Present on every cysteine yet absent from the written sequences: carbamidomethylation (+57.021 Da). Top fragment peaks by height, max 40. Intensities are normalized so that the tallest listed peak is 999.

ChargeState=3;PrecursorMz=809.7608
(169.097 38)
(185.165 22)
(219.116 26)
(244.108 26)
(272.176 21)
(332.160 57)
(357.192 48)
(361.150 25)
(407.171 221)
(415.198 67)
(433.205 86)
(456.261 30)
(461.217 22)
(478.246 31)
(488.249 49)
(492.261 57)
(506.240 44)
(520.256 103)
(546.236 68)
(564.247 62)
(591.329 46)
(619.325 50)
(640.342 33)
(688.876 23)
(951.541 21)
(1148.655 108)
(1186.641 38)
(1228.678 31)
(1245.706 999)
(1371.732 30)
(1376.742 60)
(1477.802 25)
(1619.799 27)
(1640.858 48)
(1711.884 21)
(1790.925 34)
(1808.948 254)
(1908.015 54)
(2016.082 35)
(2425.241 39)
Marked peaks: y10 = 1148.655, y11 = 1245.706, y12 = 1376.742, y12 2+ = 688.876, y13 = 1477.802, y14 = 1640.858, y15 = 1711.884, y16 = 1808.948, y17 = 1908.015, b3 = 407.171, b4 = 520.256, b5 = 619.325, y11-NH3 = 1228.678, y16-H2O = 1790.925, a4 = 492.261, a5 = 591.329, internal PA = 169.097, internal GW = 244.108, internal PAY = 332.160, internal GWI = 357.192, internal PAYT = 433.205, internal GWIV = 456.261, internal PAYTM = 564.247
Plausible peptides:
1. YGWIVPAYTMPPNAQHITVLR	90%
Chemical formula: C114H171N29O28S
Error: +1.5 ppm
Bond coverage: 9 of 20
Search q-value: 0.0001

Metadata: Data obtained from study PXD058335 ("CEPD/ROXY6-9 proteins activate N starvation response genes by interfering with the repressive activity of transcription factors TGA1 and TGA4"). Species: Arabidopsis thaliana. Sample details: strain: Col-0; material: root; treatment: biotin 150 µM, 1 h; extract: streptavidin pull-down of biotinylated proteins. Digestion enzyme: trypsin. MS used: Q Exactive HF. Fragments with a clear isotope pattern were recalculated as singly charged ions.